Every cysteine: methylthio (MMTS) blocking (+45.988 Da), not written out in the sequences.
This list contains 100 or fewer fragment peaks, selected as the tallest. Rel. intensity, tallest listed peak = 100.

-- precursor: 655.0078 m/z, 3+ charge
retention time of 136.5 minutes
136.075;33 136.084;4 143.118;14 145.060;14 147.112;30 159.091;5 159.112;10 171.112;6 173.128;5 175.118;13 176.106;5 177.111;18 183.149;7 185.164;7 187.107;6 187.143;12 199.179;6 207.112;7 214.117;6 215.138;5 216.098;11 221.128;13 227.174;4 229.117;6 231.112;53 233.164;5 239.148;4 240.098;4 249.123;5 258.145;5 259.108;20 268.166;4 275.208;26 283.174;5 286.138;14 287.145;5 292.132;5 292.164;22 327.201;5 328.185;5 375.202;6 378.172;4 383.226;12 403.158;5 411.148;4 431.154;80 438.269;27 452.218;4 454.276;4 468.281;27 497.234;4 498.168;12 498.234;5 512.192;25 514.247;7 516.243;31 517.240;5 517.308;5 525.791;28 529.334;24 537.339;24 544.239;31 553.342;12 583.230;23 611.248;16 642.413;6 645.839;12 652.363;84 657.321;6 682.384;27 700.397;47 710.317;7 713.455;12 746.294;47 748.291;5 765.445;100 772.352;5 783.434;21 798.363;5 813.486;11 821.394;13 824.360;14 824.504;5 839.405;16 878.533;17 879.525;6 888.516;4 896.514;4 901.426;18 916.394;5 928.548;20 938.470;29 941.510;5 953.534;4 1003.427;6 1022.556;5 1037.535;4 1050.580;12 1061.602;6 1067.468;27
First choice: RLPSVETLGSVNVICSDK [0.90]
Chemical formula: C82H143N23O28S2 | Mass error: +5.2 ppm | Bonds covered: 11 of 17 | Protein: Calcium-transporting ATPase 1 (PMR1, P13586) | Location: 355-372 | Measured neutral mass: 1962.002 Da | Order not fixed by the main ion series: R1-S4, S10-V11, C15-D17
Fragment matches: 147.11 = y(1), 498.17 = y(4), 611.25 = y(5), 710.32 = y(6), 824.36 = y(7), 1067.47 = y(10), 454.28 = b(4), 553.34 = b(5), 682.38 = b(6), 783.43 = b(7), 896.51 = b(8), 953.53 = b(9), 175.12 = b(3)-H2O++, 268.17 = b(5)-H2O++, 1022.56 = b(10)-H2O

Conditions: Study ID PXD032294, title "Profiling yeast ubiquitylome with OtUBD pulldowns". The sample analysed here came from Saccharomyces cerevisiae. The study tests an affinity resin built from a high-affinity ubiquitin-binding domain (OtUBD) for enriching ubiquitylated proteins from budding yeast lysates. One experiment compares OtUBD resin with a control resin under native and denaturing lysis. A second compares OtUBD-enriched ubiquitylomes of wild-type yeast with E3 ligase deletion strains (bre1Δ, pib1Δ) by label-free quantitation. Sample details: material: whole cell lysate, affinity pulldown eluate; medium: YPD; time: mid-exponential phase. Digest: trypsin. Instrument for these spectra: Q Exactive.